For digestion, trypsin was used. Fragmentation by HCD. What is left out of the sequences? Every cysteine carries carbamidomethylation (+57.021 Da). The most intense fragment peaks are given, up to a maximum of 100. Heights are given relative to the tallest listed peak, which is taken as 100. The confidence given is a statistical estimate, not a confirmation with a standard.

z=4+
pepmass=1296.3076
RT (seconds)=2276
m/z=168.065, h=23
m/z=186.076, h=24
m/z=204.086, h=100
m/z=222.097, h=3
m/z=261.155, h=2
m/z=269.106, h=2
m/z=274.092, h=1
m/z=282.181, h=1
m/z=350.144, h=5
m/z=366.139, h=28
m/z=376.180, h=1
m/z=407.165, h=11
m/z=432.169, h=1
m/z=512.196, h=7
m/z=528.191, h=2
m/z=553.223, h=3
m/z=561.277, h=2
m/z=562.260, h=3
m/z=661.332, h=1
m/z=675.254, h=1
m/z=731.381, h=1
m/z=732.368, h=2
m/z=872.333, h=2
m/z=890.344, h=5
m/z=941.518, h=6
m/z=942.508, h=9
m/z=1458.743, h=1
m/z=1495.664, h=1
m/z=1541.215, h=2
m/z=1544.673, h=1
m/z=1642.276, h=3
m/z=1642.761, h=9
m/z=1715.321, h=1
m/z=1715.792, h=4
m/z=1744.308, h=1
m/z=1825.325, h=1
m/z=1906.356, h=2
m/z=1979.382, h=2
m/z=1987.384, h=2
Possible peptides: unidentified